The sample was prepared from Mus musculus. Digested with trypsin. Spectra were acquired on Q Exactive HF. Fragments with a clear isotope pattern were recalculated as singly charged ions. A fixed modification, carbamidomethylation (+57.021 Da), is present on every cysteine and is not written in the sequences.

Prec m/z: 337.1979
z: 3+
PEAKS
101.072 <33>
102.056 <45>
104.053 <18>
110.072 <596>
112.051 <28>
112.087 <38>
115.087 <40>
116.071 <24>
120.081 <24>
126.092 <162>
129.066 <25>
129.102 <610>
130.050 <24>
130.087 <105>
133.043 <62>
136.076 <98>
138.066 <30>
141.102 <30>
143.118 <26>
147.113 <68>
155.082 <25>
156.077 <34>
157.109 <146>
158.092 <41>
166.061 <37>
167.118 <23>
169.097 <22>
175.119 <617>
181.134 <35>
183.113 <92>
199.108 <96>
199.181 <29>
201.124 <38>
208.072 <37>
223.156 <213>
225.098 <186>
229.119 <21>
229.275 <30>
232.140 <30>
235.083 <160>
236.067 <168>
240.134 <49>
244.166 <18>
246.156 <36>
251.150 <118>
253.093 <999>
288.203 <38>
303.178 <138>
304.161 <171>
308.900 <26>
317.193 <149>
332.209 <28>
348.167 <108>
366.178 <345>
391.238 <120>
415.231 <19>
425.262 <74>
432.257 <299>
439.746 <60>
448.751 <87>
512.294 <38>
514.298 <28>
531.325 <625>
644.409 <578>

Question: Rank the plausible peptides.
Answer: LDHIVKER - 99%

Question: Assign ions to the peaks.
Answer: {"102.056": "imm. E", "110.072": "imm. H", "112.087": "imm. R-NH3", "157.109": "y1-H2O", "158.092": "y1-NH3", "175.119": "y1", "201.124": "a2", "223.156": "int. HI-CO", "225.098": "int. DH-CO", "229.119": "b2", "240.134": "b4^2", "251.150": "int. HI", "253.093": "int. DH", "304.161": "y2", "348.167": "b3-H2O", "366.178": "b3", "391.238": "y6^2", "415.231": "y3-NH3", "432.257": "y3", "439.746": "y7-H2O^2", "448.751": "y7^2", "514.298": "y4-NH3", "531.325": "y4", "644.409": "y5"}

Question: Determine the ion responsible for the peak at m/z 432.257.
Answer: The ion y3 accounts for m/z 432.257: the last 3 residues (KER), charge 1+.

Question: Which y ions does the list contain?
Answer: y1, y2, y3, y4, y5, y6 and y7.

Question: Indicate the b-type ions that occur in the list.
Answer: b2, b3 and b4.